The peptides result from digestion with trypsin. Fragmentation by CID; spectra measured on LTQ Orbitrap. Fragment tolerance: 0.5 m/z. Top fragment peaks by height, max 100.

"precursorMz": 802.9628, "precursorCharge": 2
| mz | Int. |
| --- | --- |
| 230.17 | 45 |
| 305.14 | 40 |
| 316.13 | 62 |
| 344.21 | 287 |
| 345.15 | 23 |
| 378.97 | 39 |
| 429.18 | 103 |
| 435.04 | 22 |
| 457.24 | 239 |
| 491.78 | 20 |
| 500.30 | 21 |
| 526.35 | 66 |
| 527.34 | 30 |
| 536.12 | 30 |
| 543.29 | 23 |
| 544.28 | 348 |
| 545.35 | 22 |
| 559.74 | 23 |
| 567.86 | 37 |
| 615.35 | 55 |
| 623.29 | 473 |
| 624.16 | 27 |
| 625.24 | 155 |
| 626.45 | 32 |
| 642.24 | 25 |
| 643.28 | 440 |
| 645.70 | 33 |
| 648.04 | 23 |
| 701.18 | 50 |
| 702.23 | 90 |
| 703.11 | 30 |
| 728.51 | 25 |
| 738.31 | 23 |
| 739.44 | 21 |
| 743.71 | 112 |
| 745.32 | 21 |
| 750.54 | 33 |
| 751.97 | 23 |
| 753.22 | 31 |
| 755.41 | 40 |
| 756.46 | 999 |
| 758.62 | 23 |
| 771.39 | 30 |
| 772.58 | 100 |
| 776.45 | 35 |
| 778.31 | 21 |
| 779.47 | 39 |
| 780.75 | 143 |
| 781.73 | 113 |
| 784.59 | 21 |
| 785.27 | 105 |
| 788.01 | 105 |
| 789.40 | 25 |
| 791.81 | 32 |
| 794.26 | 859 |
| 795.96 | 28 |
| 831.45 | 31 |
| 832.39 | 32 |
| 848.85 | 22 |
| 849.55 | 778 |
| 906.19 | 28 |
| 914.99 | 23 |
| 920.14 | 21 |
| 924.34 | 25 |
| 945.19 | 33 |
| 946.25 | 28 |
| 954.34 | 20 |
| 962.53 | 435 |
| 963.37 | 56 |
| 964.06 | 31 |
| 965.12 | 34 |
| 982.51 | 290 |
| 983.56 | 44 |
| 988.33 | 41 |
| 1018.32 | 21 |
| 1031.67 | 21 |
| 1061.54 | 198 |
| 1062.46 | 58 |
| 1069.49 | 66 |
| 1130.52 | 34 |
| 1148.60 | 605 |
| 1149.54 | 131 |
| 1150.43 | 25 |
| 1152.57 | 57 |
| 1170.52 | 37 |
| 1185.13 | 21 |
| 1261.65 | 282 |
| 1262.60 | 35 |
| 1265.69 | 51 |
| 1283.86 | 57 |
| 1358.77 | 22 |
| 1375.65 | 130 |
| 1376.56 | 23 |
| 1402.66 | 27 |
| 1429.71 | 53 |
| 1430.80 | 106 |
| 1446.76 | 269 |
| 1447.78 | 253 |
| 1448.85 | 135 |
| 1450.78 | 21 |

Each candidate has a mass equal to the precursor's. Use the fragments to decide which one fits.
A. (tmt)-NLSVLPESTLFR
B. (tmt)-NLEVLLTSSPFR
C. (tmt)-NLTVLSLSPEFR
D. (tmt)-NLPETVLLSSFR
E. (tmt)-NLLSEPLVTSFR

Answer A: (tmt)-NLSVLPESTLFR. b and y ions with a match: 19 for A, 7 for B, 6 for C, 8 for D and 6 for E.

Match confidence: 99%
Peak annotations: y2-NH3 (305.14) | a1 (316.13) | b1 (344.21) | a2 (429.18) | b2 (457.24) | b3-H2O (526.35) | b3 (544.28) | b3 M+1 (545.35) | a4 (615.35) | y5 (623.29) | y5 M+1 (624.16) | b4-H2O (625.24) | b4 (643.28) | a5 (728.51) | b5 (756.46) | precursor-H2O^2+ (794.26) | y7-H2O (831.45) | y7-NH3 (832.39) | y7 (849.55) | y8 (962.53) | y8 M+1 (963.37) | b7 (982.51) | b7 M+1 (983.56) | y9 (1061.54) | y9 M+1 (1062.46) | b8 (1069.49) | y10-H2O (1130.52) | y10 (1148.60) | y10 M+1 (1149.54) | b9-H2O (1152.57) | b9 (1170.52) | y11 (1261.65) | y11 M+1 (1262.60) | b10-H2O (1265.69) | b11 (1430.80)